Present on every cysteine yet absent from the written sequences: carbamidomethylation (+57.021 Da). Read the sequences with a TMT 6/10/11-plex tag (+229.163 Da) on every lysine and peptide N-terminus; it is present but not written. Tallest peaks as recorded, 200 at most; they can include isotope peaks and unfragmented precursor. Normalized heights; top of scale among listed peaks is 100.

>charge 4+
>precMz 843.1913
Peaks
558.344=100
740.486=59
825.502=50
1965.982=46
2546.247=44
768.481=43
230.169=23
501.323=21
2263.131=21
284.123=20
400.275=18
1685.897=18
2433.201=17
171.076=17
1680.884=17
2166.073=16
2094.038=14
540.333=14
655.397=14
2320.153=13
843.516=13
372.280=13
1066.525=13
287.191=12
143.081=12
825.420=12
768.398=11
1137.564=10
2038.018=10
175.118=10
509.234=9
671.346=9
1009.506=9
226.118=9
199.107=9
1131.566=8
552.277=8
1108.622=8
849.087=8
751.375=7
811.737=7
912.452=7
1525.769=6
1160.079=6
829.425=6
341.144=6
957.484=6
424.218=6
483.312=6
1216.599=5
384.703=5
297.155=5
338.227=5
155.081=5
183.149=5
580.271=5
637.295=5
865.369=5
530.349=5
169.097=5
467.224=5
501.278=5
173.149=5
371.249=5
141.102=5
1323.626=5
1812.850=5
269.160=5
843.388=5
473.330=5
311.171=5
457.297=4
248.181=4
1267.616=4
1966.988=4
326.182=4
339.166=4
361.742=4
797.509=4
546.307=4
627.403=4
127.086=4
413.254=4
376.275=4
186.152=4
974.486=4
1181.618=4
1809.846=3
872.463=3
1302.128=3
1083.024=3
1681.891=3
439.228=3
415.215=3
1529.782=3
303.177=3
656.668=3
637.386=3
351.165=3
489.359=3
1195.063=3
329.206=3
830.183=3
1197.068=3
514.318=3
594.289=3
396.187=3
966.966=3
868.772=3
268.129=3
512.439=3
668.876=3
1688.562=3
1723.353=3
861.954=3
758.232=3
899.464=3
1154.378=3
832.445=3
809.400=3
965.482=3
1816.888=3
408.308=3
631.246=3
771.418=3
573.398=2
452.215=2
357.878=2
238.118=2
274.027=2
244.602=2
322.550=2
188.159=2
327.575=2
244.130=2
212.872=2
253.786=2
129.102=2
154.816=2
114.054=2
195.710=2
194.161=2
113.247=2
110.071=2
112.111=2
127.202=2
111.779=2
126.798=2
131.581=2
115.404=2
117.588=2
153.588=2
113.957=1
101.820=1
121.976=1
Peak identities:
ion	m/z
int GP-CO	127.086
int PA-CO	141.102
int GP[Oxidation]-CO	143.081
int GP	155.081
int PA	169.097
int GP[Oxidation]	171.076
y1	175.118
int PT	199.107
int GPA	226.118
whole tag	230.169
int P[Oxidation]GP	268.129
int GP[Oxidation]P[Oxidation]	284.123
b1	287.191
int PAGA	297.155
y3	303.177
int P[Oxidation]GPA	339.166
int GP[Oxidation]P[Oxidation]G	341.144
a2	372.280
y8^2+	384.703
int P[Oxidation]GPAG	396.187
b2	400.275
int P[Oxidation]P[Oxidation]GPA	452.215
int P[Oxidation]GPAGA	467.224
a3	473.330
b3-H2O	483.312
y5	501.278
b3	501.323
int P[Oxidation]P[Oxidation]GPAG	509.234
a4	530.349
b4-H2O	540.333
b4	558.344
a5	627.403
b5-H2O	637.386
b5	655.397
y7	671.346
a6	740.486
y8-NH3	751.375
y8	768.398
b6	768.481
a7	797.509
y9	825.420
b7	825.502
int P[Oxidation]GDKGE	829.425
y26^3+	849.087
y10	912.452
y19-H2O^2+	974.486
y11	1009.506
y12	1066.525
b10	1108.622
y23^2+	1131.566
y13	1137.564
y24^2+	1160.079
y25^2+	1216.599
y15	1323.626
b30-NH3^2+	1525.769
y16	1680.884
y16 M+1	1681.891
y19	1965.982
y19 M+1	1966.988
y21	2094.038
ID: GLTGPIGP[Oxidation]P[Oxidation]GPAGAP[Oxidation]GDKGEAGPSGPP[Oxidation]GPTGAR
Estimated confidence: 75%

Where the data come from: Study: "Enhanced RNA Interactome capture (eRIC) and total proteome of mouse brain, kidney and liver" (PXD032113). Sample: Mus musculus. Recorded for this sample: strain: C57BL/6J; genotype: wild type. Cleavage enzyme: trypsin. Instrument of acquisition: Orbitrap Fusion Lumos.